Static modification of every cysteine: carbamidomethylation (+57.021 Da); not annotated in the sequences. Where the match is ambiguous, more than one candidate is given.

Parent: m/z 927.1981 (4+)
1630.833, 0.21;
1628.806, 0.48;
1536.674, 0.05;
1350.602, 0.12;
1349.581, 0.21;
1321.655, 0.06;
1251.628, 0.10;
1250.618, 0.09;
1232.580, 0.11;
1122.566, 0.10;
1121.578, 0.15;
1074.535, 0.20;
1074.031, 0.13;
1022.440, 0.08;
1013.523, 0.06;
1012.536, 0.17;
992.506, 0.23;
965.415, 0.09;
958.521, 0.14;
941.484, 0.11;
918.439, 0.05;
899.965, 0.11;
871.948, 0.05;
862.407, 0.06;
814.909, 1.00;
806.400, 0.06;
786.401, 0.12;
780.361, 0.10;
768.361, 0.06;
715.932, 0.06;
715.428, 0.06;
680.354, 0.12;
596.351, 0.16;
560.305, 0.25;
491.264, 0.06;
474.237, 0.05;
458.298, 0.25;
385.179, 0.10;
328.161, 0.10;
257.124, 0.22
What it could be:
1. AANAGPLDAHVDGCPIYGQGIPGDYAIAHNMTPLTK [0.90]
Modifications: only the fixed ones; Formula: C162H249N45O51S2; Calculated monoisotopic mass: 3704.7716 Da; Precursor error: -2.2 ppm; Intensity explained: 68%; Source protein: Ion transport domain-containing protein (NEMVEDRAFT_v1g248149, A7SYW3); Protein positions: 905-940; Species: Nematostella vectensis; Neutral mass: 3704.763 Da; Order taken from the database: A1-N3, P6-H10, V11-C14, P15-I16, G18-Q19, G20-I21, P22-D24, Y25-I27, H29-T32, P33-K36
Labelled peaks: 814.91 -> y15++ | 1628.81 -> y15 | 458.30 -> y4 | 992.51 -> y19++ | 257.12 -> b3 | 1349.58 -> b14 | 1074.54 -> y20++ 13C | 1012.54 -> y9 | 1121.58 -> y21-H2O++ | 1074.03 -> y20++ | 680.35 -> y12++ | 786.40 -> y22+++ | 941.48 -> y8 | 899.97 -> y17++ | 780.36 -> b16++ | 385.18 -> b5 | 328.16 -> b4 | 1250.62 -> y23-NH3++ | 806.40 -> y15-NH3++ | 918.44 -> b10

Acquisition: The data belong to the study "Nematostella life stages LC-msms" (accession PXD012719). Taxonomy: Nematostella vectensis. Enzyme: trypsin. The peptide ions were fragmented by HCD; the mass spectrometer was Q Exactive.